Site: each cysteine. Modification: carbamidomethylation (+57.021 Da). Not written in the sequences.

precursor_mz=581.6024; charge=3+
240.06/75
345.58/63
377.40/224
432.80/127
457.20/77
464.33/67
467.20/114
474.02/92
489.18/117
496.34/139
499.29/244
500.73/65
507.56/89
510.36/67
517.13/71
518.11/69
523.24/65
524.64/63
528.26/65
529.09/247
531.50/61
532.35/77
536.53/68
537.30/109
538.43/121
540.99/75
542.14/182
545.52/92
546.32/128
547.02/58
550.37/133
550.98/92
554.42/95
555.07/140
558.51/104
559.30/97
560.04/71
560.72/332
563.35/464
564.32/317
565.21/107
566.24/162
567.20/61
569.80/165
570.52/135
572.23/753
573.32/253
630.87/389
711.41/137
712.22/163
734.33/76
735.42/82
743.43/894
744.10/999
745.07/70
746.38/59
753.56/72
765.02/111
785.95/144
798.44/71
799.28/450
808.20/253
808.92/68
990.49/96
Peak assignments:
- y4, 528.26
- y6, 753.56
- y6++, 377.40
- y8++, 499.29
- y12++, 743.43
- y13++, 808.20
- b6, 746.38
- b8, 990.49
- b13++, 799.28
- y4-H2O, 510.36
- y6-H2O, 735.42
- b2-H2O, 240.06
- b4-NH3, 467.20
Potential peptides:
  KEPEFDDEPKFM[Oxidation]SK: 98%
Theoretical neutral mass: 1741.7869 Da | Explained intensity: 25% | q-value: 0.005 | Protein: Thyroid hormone receptor-associated protein 3 (Thrap3, Q569Z6) | Protein positions: 439-452 | Precursor neutral mass: 1741.785 Da

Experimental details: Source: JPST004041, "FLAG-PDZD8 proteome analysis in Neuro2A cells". Taxon: Mus musculus. Sample conditions: strain: Neuro2A; material: cells; extract: anti-FLAG immunoprecipitate, SDS-PAGE. Peptides were produced with trypsin as the protease. MS/MS acquired on LTQ Orbitrap. Fragment m/z values are accurate only to about 0.5.